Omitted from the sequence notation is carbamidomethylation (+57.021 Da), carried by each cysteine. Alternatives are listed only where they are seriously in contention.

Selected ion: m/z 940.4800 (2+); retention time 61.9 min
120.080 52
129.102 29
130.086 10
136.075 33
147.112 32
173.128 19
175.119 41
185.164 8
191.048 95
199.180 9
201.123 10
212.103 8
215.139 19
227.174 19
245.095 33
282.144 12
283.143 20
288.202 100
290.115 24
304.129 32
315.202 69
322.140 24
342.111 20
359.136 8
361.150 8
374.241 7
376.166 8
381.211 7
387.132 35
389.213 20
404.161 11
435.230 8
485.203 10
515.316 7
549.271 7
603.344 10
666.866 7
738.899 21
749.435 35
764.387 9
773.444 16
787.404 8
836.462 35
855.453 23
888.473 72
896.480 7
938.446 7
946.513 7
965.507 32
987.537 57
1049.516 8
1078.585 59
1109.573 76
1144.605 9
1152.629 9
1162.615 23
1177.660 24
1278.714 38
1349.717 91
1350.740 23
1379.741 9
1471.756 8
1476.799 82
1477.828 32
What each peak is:
- 147.112: y1
- 315.202: y3
- 515.316: y5
- 749.435: y7
- 836.462: y8
- 965.507: y9
- 1078.585: y10
- 1177.660: y11
- 1278.714: y12
- 1379.741: y13
- 1476.799: y14
- 738.899: y14++
- 191.048: b1
- 290.115: b2
- 404.161: b3
- 129.102: y1-H2O
- 130.086: y1-NH3
- 201.123: y2-NH3
- 787.404: y15-NH3++
- 387.132: b3-NH3
- 376.166: a3
Top candidate: [Carbamyl]-M[Oxidation]VNPTTVLESPHSLPAK - very high
Elemental formula: C81H134N22O27S
Theoretical neutral mass: 1878.9509 Da
Error: -2.9 ppm
Share of listed intensity explained: 40%
Protein: E3 ubiquitin-protein ligase HUWE1 (HUWE1, Q7Z6Z7)
Organism: Homo sapiens
Observed mass: 1878.945 Da

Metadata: The origin of the sample is Homo sapiens. Conditions of this sample: run type: fraction series; strain: HEK293; material: cells; dose: 1 mg peptide; fraction: 03. Digestion was done with trypsin. The method of fragmentation was HCD.